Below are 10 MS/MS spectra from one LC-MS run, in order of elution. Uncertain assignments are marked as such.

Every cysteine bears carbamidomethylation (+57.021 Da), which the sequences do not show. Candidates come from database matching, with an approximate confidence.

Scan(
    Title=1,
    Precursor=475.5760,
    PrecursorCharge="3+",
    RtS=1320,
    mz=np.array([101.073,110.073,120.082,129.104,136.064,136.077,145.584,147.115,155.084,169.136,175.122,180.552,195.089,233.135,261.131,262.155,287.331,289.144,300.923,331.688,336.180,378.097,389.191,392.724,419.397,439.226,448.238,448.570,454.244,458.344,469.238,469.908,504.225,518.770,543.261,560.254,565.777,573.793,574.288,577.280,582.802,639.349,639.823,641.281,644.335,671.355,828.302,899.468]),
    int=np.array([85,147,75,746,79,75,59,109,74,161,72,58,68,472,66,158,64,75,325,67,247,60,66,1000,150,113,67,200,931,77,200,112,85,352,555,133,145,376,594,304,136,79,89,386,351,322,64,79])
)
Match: M[Oxidation]IQHDIKDH[Oxidation]QK, probability 70% or another sequence or form, probability 30%
Measured neutral mass: 1423.706 Da
Annotated peaks: 392.72 y6++ | 454.24 parent-CH4SO+++ | 129.10 y1-H2O | 574.29 y9-NH3++ | 543.26 y4 | 233.14 a2 | 641.28 b5 | 573.79 y9-H2O++ | 518.77 y8++ | 671.36 y5 | 577.28 b5-CH4SO | 336.18 y5++ | 110.07 H immonium | 582.80 y9++ | 147.12 y1 | 101.07 Q immonium | 639.35 y10++ | 899.47 y7 | 389.19 b3 | 261.13 b2

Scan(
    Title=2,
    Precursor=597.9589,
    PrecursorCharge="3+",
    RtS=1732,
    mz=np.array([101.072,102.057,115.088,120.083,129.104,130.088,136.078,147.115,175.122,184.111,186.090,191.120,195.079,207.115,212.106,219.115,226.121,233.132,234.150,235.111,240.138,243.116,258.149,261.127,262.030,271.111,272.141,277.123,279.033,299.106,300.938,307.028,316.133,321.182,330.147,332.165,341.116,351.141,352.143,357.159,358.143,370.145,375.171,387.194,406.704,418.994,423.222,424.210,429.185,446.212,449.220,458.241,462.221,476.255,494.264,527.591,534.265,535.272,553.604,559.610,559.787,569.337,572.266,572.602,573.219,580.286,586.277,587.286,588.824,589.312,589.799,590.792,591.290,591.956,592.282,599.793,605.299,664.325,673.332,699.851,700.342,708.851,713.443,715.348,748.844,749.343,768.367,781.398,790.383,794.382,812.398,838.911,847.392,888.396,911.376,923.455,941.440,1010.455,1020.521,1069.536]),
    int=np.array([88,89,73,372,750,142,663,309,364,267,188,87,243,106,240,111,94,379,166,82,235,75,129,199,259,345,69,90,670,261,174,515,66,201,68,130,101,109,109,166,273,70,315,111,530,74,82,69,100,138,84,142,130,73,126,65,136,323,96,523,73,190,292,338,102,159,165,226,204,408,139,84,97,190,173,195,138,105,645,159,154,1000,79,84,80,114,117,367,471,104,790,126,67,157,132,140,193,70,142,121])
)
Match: NPYAFEKEPQEHSSK as its M+1 isotope, probability 99%
Measured neutral mass: 1790.855 Da (M+1 peak) | Residues whose order the peaks leave open: none
Annotated peaks: 708.85 y12++ | 812.40 y7 | 129.10 y1-H2O | 136.08 Y immonium | 673.33 y11++ | 406.70 y7++ | 559.61 y14+++ | 790.38 y13++ | 233.13 internal PY-CO | 120.08 F immonium | 535.27 y9++ | 375.17 b3 | 147.12 y1 | 358.14 b3-NH3 | 184.11 a2 | 195.08 b2-NH3 | 212.11 b2 | 240.14 internal EK-H2O | 587.29 y5 | 321.18 y3 | 261.13 internal PY | 599.79 y10++ | 941.44 y8 | 591.96 parent-NH3+++ | 357.16 b3-H2O | 234.15 y2 | 699.85 y12-H2O++ | 700.34 y12-NH3++ | 130.09 y1-NH3 | 458.24 y4 | 446.21 b4 | 534.27 internal FEKE | 332.17 internal PYA | 462.22 y8-H2O++ | 258.15 internal EK | 838.91 y14++ | 1069.54 y9 | 387.19 internal EKE | 219.12 internal AF | 207.12 internal YA-CO | 664.33 y11-H2O++ | 794.38 y7-H2O | 429.19 b4-NH3 | 591.29 y10-NH3++ | 226.12 internal PQ | 277.12 internal FE | 102.06 E immonium | 101.07 Q immonium | 191.12 internal AF-CO | 590.79 y10-H2O++ | 715.35 y6 | 235.11 internal YA | 476.26 internal AFEK

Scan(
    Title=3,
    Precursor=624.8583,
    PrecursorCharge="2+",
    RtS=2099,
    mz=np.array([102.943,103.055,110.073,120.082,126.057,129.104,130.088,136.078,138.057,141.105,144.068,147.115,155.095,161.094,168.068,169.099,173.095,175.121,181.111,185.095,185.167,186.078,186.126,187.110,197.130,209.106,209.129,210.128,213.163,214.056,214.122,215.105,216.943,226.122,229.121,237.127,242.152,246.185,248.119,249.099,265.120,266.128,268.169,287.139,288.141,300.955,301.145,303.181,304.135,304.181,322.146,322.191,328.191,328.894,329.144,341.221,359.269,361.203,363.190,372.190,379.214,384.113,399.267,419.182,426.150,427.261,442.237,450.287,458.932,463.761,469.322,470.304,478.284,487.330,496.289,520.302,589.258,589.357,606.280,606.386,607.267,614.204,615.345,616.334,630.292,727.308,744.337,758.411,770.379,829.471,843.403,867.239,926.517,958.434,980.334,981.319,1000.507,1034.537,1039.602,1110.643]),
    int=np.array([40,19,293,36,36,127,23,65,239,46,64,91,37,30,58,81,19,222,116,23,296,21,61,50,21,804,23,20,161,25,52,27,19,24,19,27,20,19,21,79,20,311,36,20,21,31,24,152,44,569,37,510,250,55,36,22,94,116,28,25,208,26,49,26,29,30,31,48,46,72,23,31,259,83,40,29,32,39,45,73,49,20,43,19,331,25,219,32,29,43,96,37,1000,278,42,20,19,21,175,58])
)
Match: HAIPAGGALAVDR as its M+1 isotope, probability 65% or another sequence or form, probability 35%
Measured neutral mass: 1247.702 Da (M+1 peak)
Annotated peaks: 926.52 y10 | 209.11 b2 | 304.18 b3-H2O | 322.19 b3 | 110.07 H immonium | 175.12 y1 | 1039.60 y11 | 181.11 a2 | 169.10 internal PA | 463.76 y10++ | 1110.64 y12 | 187.11 internal VD-CO | 141.11 internal PA-CO | 829.47 y9 | 615.35 parent-H2O++ | 520.30 y11++ | 215.11 internal VD | 372.19 y3-NH3 | 226.12 internal PAG | 242.15 internal GAL

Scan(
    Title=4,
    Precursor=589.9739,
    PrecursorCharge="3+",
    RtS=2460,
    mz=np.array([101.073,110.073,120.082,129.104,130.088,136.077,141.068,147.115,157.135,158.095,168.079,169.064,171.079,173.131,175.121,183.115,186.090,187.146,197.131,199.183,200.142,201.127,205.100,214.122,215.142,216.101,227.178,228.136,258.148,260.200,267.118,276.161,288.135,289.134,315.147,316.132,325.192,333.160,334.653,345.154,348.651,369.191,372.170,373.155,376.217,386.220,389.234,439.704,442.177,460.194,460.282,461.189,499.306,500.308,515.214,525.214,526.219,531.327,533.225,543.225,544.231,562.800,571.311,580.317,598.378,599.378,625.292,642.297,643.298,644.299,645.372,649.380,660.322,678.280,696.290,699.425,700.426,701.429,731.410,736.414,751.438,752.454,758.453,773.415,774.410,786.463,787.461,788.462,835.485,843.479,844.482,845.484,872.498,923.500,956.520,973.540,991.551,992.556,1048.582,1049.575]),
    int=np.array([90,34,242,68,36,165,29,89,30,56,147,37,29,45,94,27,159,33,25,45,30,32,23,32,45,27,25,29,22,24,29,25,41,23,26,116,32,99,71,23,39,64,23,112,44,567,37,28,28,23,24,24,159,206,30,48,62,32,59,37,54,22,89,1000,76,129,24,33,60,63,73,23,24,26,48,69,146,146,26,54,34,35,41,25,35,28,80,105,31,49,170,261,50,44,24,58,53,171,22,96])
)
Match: [Carbamyl]-HHNTYVTNLNAAIEK, probability 35% or another sequence or form, probability 65%
Measured neutral mass: 1766.900 Da
Annotated peaks: 136.08 Y immonium | 147.12 y1 | 645.37 y6 | 129.10 y1-H2O | 533.23 b4 | 973.54 y9 | 872.50 y8 | 696.29 b5 | 758.45 y7 | 348.65 b5++ | 389.23 y3 | 130.09 y1-NH3 | 110.07 H immonium | 531.33 y5 | 515.21 b4-H2O | 267.12 b4++ | 439.70 b7-H2O++ | 678.28 b5-H2O | 276.16 y2 | 460.28 y4 | 956.52 y9-NH3 | 258.15 y2-H2O

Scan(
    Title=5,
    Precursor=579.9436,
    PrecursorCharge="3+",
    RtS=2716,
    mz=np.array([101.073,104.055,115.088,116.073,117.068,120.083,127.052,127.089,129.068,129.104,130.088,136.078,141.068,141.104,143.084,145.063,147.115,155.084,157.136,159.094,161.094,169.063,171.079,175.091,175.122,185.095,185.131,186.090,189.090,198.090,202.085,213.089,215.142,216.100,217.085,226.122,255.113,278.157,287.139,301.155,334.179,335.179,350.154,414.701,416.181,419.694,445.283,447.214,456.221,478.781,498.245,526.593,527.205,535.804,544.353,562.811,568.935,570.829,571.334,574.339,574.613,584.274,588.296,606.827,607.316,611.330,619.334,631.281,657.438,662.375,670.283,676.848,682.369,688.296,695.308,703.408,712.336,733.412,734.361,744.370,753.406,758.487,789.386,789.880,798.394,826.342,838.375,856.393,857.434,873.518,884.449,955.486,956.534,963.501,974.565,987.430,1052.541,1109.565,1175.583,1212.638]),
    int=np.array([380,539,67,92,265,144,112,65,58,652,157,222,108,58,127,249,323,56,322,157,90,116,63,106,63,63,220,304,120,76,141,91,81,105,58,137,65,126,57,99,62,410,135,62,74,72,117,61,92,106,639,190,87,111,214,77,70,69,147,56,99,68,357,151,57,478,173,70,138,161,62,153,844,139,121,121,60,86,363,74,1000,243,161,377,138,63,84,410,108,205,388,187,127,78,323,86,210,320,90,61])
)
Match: no confident match
Measured neutral mass: 1736.809 Da

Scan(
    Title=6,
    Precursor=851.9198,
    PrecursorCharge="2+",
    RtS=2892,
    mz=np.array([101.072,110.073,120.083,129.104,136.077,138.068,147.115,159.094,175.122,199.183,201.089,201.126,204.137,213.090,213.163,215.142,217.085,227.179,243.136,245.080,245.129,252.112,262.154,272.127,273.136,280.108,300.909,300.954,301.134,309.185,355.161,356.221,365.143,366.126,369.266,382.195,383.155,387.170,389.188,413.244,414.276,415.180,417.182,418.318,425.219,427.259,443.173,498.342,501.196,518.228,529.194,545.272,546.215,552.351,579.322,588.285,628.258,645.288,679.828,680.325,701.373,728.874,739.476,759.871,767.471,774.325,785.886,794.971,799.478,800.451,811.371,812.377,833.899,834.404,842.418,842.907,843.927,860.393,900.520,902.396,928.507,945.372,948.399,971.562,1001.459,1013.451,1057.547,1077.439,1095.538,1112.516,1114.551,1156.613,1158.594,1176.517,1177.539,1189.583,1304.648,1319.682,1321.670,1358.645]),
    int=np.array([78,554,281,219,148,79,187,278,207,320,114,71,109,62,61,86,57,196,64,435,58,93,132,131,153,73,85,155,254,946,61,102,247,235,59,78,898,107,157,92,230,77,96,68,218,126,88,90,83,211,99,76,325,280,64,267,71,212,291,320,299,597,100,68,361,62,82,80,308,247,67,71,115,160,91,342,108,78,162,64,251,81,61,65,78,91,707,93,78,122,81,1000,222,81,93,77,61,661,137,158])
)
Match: MNHYVEQVLYYSR as its M+1 isotope, probability 99%
Measured neutral mass: 1701.825 Da (M+1 peak) | Residues whose order the peaks leave open: none
Annotated peaks: 1156.61 y9 | 383.16 b3 | 1057.55 y8 | 1319.68 y10 | 728.87 y11++ | 110.07 H immonium | 842.91 parent-NH3++ | 546.22 b4 | 701.37 y5 | 588.29 y4 | 301.13 internal HY | 928.51 y7 | 365.14 b3-H2O | 800.45 y6 | 366.13 b3-NH3 | 425.22 y3 | 645.29 b5 | 518.23 a4 | 175.12 y1 | 273.14 internal HY-CO | 136.08 Y immonium | 262.15 y2 | 529.19 b4-NH3 | 252.11 internal NH | 842.42 parent-H2O++ | 785.89 y12++ | 1114.55 b9 | 101.07 Q immonium | 1001.46 b8 | 415.18 internal NHY | 628.26 b5-NH3 | 902.40 b7 | 774.33 b6 | 355.16 a3 | 213.16 internal VL | 245.13 y2-NH3

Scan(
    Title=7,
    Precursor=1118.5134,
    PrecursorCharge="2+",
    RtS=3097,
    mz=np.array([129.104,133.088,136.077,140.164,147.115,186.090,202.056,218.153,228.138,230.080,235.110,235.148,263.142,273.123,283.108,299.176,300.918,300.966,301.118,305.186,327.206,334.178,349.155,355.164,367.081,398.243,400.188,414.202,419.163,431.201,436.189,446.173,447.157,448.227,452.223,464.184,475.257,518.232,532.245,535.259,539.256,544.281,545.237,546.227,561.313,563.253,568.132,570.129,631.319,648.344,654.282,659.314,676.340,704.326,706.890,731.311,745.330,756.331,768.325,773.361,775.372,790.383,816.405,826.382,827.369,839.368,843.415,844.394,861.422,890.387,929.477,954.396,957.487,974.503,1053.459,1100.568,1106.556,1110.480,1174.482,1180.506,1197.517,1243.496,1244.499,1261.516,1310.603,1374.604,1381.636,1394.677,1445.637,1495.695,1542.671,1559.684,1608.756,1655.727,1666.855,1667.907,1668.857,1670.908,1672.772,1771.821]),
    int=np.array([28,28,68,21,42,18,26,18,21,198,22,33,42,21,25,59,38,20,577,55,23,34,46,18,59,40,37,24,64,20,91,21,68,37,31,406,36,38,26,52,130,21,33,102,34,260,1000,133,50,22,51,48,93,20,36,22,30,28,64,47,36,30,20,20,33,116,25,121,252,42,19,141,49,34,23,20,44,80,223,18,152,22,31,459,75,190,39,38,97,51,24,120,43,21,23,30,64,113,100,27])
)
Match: DNAYVLNAISGYDANDSM[Oxidation]SAK as its M+1 isotope, probability 99%
Measured neutral mass: 2235.012 Da (M+1 peak) | Residues whose order the peaks leave open: D1-N2, G11-Y12
Annotated peaks: 301.12 b3 | 1261.52 y12 | 464.18 b4 | 563.25 b5 | 861.42 b8 | 1174.48 y11 | 230.08 b2 | 1374.60 y13 | 1197.52 y12-CH4SO | 954.40 y9 | 539.26 y5 | 844.39 b8-NH3 | 1559.68 y15 | 839.37 y8 | 546.23 b5-NH3 | 1672.77 y16 | 1445.64 y14 | 676.34 b6 | 436.19 a4 | 1110.48 y11-CH4SO | 1310.60 y13-CH4SO | 136.08 Y immonium | 447.16 b4-NH3 | 768.33 y7 | 299.18 internal LNA | 305.19 y3 | 535.26 a5 | 1495.70 y15-CH4SO | 654.28 y6 | 957.49 b9-NH3 | 659.31 b6-NH3 | 773.36 b7-NH3 | 349.16 internal NAY | 263.14 internal YV | 147.12 y1 | 398.24 internal VLNA | 1381.64 y14-CH4SO | 448.23 internal NAYV | 775.37 y8-CH4SO | 475.26 y5-CH4SO | 974.50 b9 | 334.18 internal AYV | 235.15 internal YV-CO | 545.24 b5-H2O | 1244.50 y12-NH3 | 452.22 y4 | 790.38 b7 | 129.10 y1-H2O | 283.11 b3-H2O | 843.42 b8-H2O | 1542.67 y15-NH3 | 327.21 internal VLN | 1053.46 y10-CH4SO | 1243.50 y12-H2O | 648.34 a6 | 235.11 internal AY | 446.17 b4-H2O | 273.12 a3 | 228.14 internal LN | 704.33 y7-CH4SO | 186.09 internal NA | 218.15 y2

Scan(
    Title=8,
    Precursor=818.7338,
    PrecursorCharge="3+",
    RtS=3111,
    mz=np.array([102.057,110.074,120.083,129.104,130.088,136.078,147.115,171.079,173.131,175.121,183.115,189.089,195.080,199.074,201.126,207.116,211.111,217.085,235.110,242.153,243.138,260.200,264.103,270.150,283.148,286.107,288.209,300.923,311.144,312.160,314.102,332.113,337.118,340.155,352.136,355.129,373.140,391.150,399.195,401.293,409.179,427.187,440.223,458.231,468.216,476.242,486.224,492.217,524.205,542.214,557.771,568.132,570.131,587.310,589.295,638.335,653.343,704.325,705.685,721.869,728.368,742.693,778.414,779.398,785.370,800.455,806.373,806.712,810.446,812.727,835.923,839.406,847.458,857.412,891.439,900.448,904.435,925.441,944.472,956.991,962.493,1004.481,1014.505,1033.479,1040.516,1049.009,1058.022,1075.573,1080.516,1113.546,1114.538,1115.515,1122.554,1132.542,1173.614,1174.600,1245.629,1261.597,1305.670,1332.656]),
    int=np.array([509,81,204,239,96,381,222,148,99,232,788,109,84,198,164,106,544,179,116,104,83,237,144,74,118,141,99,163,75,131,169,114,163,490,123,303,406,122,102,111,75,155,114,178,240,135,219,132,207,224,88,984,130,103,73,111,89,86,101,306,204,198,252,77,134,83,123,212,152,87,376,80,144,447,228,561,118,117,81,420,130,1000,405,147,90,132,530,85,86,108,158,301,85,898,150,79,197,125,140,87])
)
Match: E[Dehydrated]VESDLEDIHTELDSNKEELK, probability 40% or EVE[Dehydrated]SDLEDIHTELDSNKEELK, probability 35% or EVES[Dehydrated]DLEDIHTELDSNKEELK, probability 15%
Measured neutral mass: 2453.180 Da
Annotated peaks under the best match: 183.12 a2 | 900.45 y15++ | 211.11 b2 | 1058.02 y18++ | 102.06 E immonium | 340.16 b3 | 956.99 y16++ | 1014.51 y17++ | 835.92 y14++ | 721.87 y12++ | 778.41 y13++ | 129.10 y1-H2O | 260.20 y2 | 891.44 y15-H2O++ | 542.21 b5 | 147.12 y1 | 524.21 b5-H2O | 314.10 internal ESD-H2O | 427.19 b4 | 1033.48 b18++ | 847.46 y7 | 1305.67 y11 | 1049.01 y18-H2O++ | 312.16 a3 | 962.49 y8 | 332.11 internal ESD | 1113.55 y19-H2O++ | 399.20 a4 | 705.69 y18+++ | 130.09 y1-NH3 | 653.34 y11++ | 812.73 parent-H2O+++ | 1122.55 y19++ | 1075.57 y9 | 110.07 H immonium | 944.47 y8-H2O | 409.18 b4-H2O

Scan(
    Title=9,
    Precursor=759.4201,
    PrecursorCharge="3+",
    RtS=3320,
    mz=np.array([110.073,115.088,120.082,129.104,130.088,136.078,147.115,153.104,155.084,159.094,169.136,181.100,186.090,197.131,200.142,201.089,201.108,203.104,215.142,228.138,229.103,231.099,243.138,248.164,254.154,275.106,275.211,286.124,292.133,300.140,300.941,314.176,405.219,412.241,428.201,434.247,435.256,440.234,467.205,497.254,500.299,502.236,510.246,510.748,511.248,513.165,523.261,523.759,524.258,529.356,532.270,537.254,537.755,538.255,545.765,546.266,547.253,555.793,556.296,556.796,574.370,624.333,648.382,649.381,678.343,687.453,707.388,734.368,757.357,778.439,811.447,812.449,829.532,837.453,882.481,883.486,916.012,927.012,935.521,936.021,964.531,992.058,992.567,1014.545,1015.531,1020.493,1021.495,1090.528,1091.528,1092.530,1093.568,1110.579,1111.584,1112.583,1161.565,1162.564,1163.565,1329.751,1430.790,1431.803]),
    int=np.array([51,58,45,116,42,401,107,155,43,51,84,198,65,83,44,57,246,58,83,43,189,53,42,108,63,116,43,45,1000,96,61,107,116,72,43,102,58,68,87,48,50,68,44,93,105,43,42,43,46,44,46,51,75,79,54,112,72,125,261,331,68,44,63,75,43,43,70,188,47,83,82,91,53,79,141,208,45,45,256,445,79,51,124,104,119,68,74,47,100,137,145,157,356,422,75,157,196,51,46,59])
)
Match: YQIPVGWTTDVNAAALGEIKK as its M+2 isotope, probability 90%
Measured neutral mass: 2275.238 Da (M+2 peak) | Residues whose order the peaks leave open: Y1-Q2, P4-V5, G6-W7, T9-D10, V11-A13, G17-I19
Annotated peaks: 292.13 b2 | 936.02 y18++ M+1 | 136.08 Y immonium | 935.52 y18++ | 1163.57 b10 M+2 | 1162.56 b10 M+1 | 992.57 y19++ M+1 | 275.11 b2-NH3 | 129.10 y1-H2O | 405.22 b3 | 147.12 y1 | 837.45 y16++ | 1161.57 b10 | 707.39 y14-NH3++ | 574.37 y5 | 440.23 internal PVGW | 254.15 internal PVG | 1431.80 y14 M+1 | 829.53 y8 | 159.09 W immonium | 992.06 y19++ | 1329.75 y13 | 1430.79 y14 | 927.01 y18-NH3++ | 275.21 y2 | 687.45 y6 | 130.09 y1-NH3

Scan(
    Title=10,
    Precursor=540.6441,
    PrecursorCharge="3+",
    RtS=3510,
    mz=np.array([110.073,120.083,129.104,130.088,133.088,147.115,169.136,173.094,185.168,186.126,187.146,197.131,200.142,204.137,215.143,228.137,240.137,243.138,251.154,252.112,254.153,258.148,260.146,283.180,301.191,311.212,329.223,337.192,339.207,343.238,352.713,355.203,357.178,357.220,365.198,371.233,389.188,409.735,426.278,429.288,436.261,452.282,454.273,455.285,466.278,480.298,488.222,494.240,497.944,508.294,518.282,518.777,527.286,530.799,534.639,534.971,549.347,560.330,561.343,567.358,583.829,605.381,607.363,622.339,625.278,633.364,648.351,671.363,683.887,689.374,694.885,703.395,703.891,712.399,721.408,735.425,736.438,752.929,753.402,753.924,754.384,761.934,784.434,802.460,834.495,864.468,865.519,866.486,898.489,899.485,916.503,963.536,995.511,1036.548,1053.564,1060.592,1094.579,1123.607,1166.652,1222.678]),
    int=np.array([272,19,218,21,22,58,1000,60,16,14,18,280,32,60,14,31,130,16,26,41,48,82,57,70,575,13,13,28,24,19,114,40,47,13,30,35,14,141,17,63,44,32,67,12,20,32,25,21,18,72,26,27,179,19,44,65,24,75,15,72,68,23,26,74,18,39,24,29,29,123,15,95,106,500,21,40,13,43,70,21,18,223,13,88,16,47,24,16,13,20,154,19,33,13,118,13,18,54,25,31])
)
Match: PVGTVIHNIEMKPGK, probability 99%
Measured neutral mass: 1618.910 Da | Residues whose order the peaks leave open: none
Annotated peaks: 169.14 a2 | 301.19 y3 | 712.40 y13++ | 197.13 b2 | 110.07 H immonium | 761.93 y14++ | 129.10 y1-H2O | 527.29 y9++ | 916.50 y8 | 409.74 b8++ | 240.14 internal VGT-H2O | 689.37 y6 | 1053.56 y9 | 352.71 b7++ | 703.89 y13-NH3++ | 703.40 y13-H2O++ | 802.46 y7 | 258.15 internal VGT | 560.33 y5 | 508.29 y14+++ | 567.36 b6 | 283.18 y3-H2O | 583.83 y10++ | 454.27 b5 | 534.97 parent-NH3+++ | 429.29 y4 | 204.14 y2 | 147.12 y1 | 260.15 internal MK | 254.15 b3 | 534.64 parent-H2O+++ | 436.26 b5-H2O | 752.93 y14-H2O++ | 252.11 internal HN | 355.20 b4 | 633.36 y11++ | 371.23 internal GTVI | 200.14 internal NI-CO | 228.14 internal NI | 365.20 internal IHN | 671.36 y6-H2O | 683.89 y12++ | 337.19 b4-H2O | 518.78 y9-NH3++ | 251.15 internal IH | 518.28 y9-H2O++ | 488.22 internal NIEM | 1166.65 y10 | 549.35 b6-H2O | 494.24 internal HNIE | 130.09 y1-NH3 | 899.49 y8-NH3 | 466.28 b9++ | 530.80 b10++ | 426.28 a5 | 243.14 internal IE | 186.13 y2-H2O | 389.19 internal EMK | 215.14 internal IE-CO | 357.22 internal VGTV | 898.49 y8-H2O | 1060.59 b10

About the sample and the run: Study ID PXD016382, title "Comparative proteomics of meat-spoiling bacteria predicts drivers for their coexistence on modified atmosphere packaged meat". The sample: material: bacterial cells; medium: meat simulation medium; time: exponential growth phase. Peptides were generated by digestion with trypsin. Peptides were fragmented with HCD and the spectra were recorded on Q Exactive HF-X.